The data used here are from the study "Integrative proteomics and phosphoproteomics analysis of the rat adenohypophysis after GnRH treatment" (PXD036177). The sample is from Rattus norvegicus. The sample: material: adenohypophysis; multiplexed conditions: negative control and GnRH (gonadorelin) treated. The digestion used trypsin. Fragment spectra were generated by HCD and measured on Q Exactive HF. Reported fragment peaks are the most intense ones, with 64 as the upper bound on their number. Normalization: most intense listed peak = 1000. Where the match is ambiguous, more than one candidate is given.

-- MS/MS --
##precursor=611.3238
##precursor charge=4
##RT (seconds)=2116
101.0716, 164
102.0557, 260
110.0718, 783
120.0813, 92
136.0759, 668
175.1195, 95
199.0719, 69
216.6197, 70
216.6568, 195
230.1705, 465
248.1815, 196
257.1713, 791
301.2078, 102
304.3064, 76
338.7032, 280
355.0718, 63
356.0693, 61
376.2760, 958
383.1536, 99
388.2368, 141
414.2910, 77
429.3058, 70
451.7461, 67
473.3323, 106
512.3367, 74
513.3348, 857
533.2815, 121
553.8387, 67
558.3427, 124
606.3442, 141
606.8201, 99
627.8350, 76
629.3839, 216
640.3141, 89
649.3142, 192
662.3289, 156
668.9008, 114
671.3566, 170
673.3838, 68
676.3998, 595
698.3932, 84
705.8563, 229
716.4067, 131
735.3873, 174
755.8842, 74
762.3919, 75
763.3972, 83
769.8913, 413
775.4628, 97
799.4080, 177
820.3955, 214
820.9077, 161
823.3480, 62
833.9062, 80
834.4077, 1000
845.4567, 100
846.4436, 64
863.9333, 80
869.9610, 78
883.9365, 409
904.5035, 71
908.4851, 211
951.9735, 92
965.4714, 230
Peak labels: {"y1": 376.28, "y2": 513.33, "y2²⁺": 257.17, "y3": 676.40, "y3²⁺": 338.70, "y4": 775.46, "y4²⁺": 388.24, "y8²⁺": 627.84, "y9²⁺": 671.36, "y10²⁺": 735.39, "y12²⁺": 799.41, "y12³⁺": 533.28, "y13²⁺": 863.93, "b1": 301.21, "b2": 414.29, "b4": 558.34, "b5": 629.38, "b6": 716.41, "b7": 845.46, "y5-H2O": 908.49, "y11-NH3²⁺": 762.39, "p-H2O⁴⁺": 606.82, "imm(Q)": 101.07, "imm(E)": 102.06, "imm(H)": 110.07, "imm(Y)": 136.08, "intact tag": 230.17}
Ranking:
1. [+229.1629]-AIGSASEGAQSSLQEVYHK[+229.1629] + a sodium ion in place of a proton (+21.982 Da) (site open) (0.90)
Protein: Proteasome subunit alpha type-5 (Psma5, P34064)
Location: 169-187